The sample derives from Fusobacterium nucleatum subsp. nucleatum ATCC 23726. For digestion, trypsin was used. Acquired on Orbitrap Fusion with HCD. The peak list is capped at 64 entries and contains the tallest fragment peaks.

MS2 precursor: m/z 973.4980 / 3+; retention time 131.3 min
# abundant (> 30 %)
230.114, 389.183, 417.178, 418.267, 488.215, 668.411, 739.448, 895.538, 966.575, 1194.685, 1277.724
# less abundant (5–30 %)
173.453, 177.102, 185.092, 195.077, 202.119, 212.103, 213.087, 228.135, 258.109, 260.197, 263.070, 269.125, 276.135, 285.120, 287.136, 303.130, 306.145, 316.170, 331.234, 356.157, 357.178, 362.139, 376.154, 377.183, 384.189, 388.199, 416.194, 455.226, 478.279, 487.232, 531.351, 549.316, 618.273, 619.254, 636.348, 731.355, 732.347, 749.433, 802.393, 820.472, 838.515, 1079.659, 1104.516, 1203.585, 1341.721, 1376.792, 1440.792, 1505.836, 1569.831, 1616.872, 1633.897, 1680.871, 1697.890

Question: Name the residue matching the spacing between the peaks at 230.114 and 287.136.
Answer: Delta = 57.022; match: glycine (G) (residue mass 57.021).

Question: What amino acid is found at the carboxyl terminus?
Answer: Lysine [K].

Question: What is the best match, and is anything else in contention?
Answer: QTGFAMLATNSVQEVM(+15.99)DLAGVAHLSALK, secure

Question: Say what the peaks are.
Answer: {"y2": 260.197, "y3": 331.234, "y4": 418.267, "y5": 531.351, "y6": 668.411, "y7": 739.448, "y8": 838.515, "y9": 895.538, "y10": 966.575, "y11": 1079.659, "y12": 1194.685, "y13": 1341.721, "y14": 1440.792, "y15": 1569.831, "y16": 1697.890, "b2": 230.114, "b3": 287.136, "y13-CH4SO": 1277.724, "y14-CH4SO": 1376.792, "y15-CH4SO": 1505.836, "y16-CH4SO": 1633.897, "y16-NH3": 1680.871, "b2-H2O": 212.103, "b2-NH3": 213.087, "b3-H2O": 269.125, "b4-H2O": 416.194, "b4-NH3": 417.178, "b5-H2O": 487.232, "b5-NH3": 488.215, "b6-H2O": 618.273, "b6-NH3": 619.254, "b7-H2O": 731.355, "b7-NH3": 732.347, "b8-H2O": 802.393, "b11-H2O": 1104.516, "b12-H2O": 1203.585, "a2": 202.119, "internal VQ": 228.135, "internal QE": 258.109, "internal M(+15.99)D": 263.070, "internal GFA": 276.135, "internal TNS-H2O": 285.120, "internal TNS": 303.130, "internal TGF": 306.145, "internal AML": 316.170, "internal VQE": 357.178, "internal VM(+15.99)D": 362.139, "internal EVM(+15.99)": 376.154, "internal TGFA": 377.183}

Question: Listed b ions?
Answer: b2 and b3.